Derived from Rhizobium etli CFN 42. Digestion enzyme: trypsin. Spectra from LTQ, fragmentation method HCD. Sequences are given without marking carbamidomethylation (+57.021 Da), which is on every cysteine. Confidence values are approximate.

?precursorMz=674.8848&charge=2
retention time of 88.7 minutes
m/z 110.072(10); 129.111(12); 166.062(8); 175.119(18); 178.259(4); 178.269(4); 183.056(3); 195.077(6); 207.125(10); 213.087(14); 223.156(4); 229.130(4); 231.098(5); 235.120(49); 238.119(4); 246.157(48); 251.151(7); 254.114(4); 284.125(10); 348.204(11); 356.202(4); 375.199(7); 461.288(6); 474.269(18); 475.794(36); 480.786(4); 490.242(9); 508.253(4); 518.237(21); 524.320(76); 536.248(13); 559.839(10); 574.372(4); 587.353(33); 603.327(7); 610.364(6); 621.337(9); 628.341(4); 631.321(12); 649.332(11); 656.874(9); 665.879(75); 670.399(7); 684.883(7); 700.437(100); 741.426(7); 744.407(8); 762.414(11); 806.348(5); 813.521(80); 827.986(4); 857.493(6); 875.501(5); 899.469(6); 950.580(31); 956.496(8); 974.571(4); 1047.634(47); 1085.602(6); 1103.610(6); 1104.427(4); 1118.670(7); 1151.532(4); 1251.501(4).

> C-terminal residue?
Residue: arginine (R).

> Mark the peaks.
175.12 is y1 +R | 246.16 is y2 +A | 375.20 is y3 +E | 474.27 is y4 +V | 587.35 is y5 +I | 700.44 is y6 +L | 813.52 is y7 +I | 950.58 is y8 +H | 475.79 is y8++ | 1047.63 is y9 +P | 524.32 is y9++ | 1118.67 is y10 +A | 559.84 is y10++ | 610.36 is y11++ +T | 231.10 is b2 +ET | 536.25 is b5 +APH | 649.33 is b6 +I | 762.41 is b7 +L | 875.50 is b8 +I | 974.57 is b9 +V | 1103.61 is b10 +E | 229.13 is y2-NH3 | 213.09 is b2-H2O | 284.13 is b3-H2O | 518.24 is b5-H2O | 631.32 is b6-H2O | 744.41 is b7-H2O | 857.49 is b8-H2O | 1085.60 is b10-H2O | 508.25 is a5 | 621.34 is a6 | 665.88 is parent-H2O++ | 207.13 is int(PH-CO) | 223.16 is int(HI-CO) | 235.12 is int(PH) | 251.15 is int(HI) | 348.20 is int(PHI) | 461.29 is int(PHIL) | 574.37 is int(PHILI) | 110.07 is H immonium

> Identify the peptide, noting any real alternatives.
- ETAPHILIVEAR (confident)

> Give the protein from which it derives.
6,7-dimethyl-8-ribityllumazine synthase (ribH1, Q2KA08), residues 4 to 15.